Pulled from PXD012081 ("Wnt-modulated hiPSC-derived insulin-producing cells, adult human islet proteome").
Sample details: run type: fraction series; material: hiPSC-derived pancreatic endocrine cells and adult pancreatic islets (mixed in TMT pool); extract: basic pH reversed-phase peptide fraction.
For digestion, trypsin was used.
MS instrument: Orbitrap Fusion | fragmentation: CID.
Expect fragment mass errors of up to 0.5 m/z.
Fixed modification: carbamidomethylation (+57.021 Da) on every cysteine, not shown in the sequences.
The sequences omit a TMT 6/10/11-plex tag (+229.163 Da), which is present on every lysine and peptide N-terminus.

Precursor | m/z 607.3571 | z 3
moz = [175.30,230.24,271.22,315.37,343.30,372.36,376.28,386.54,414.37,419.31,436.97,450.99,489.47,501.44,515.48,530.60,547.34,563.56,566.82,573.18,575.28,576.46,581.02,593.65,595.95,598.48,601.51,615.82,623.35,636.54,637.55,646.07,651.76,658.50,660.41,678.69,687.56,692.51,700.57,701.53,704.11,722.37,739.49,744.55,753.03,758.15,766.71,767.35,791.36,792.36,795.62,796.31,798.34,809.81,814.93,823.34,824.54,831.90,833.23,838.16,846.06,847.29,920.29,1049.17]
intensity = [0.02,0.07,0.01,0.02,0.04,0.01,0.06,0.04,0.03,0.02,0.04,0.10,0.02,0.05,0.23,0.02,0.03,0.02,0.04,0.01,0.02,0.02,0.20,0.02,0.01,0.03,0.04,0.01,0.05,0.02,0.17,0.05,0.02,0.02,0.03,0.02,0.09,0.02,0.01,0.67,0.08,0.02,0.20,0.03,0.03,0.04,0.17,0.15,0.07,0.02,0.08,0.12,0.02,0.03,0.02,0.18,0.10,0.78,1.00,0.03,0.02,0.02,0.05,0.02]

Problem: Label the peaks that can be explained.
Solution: y4 547.34, y5 +L 660.41, y6 +M 791.36, y7 +E 920.29, y9^2 +KE 704.11, y10^2 +A 739.49, b1 +L 343.30, b2 +A 414.37, b4^2 +KE 450.99, b5^2 +E 515.48, b6^2 +M 581.02, b7^2 +L 637.55, b8^2 +Q 701.53, b9^2 +M 766.71, b10^2 +I 823.34, parent-H2O^3 601.51, y6 M+1 792.36

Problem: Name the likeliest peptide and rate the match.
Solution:
- LAKEEMLQMIR (secure, 99%)

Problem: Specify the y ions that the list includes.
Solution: y4, y5, y6, y7, y9 and y10.

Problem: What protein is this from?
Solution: SWI/SNF-related matrix-associated actin-dependent regulator of chromatin subfamily A member 1 (SMARCA1, P28370), residues 648 to 658.

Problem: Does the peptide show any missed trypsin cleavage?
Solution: 1; cleavage was missed after K3.

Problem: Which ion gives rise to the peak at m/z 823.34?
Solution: m/z 823.34 is assigned as b10^2, that is, the first 10 residues (LAKEEMLQMI), charge 2+.